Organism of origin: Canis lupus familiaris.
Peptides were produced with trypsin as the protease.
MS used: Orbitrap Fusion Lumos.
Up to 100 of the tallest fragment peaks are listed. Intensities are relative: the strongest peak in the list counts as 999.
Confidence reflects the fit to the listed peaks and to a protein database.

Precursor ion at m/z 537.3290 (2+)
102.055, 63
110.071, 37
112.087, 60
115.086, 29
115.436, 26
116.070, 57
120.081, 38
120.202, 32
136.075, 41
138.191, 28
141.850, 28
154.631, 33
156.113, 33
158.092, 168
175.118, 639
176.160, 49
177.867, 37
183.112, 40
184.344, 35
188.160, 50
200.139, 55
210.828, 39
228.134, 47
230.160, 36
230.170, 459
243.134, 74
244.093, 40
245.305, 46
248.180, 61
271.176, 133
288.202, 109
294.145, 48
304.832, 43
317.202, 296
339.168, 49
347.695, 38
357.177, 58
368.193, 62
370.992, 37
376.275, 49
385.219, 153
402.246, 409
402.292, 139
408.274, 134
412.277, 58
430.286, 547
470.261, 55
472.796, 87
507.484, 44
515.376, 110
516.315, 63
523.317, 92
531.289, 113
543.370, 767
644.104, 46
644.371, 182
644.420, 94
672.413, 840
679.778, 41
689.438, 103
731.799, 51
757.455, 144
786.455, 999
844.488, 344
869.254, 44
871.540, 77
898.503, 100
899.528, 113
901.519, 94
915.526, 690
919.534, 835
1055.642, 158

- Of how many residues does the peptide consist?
  Residue count: 7.

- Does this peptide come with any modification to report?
  Yes, the peptide is modified: a TMT 6/10/11-plex tag on the N-terminus.

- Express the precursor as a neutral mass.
  Multiplying (m/z − 1.00728) by 2 gives a neutral mass of 1072.643 Da.

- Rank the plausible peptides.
  [TMT6plex]-SIIENLR (secure)

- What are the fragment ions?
  102.055 → imm E
112.087 → imm R-NH3
158.092 → y1-NH3
175.118 → y1
200.139 → internal NL-CO
228.134 → internal NL
230.170 → cleaved tag
243.134 → internal IE
244.093 → internal EN
271.176 → y2-NH3
288.202 → y2
317.202 → b1
339.168 → internal IEN-H2O
357.177 → internal IEN
385.219 → y3-NH3
402.246 → y3
402.292 → a2
412.277 → b2-H2O
430.286 → b2
470.261 → internal IIEN
515.376 → a3
531.289 → y4
543.370 → b3
644.371 → y5
644.420 → a4
672.413 → b4
757.455 → y6
786.455 → b5

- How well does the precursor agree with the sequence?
  Error -0.8 ppm vs. calculated m/z 537.3295.

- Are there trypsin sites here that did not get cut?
  None present.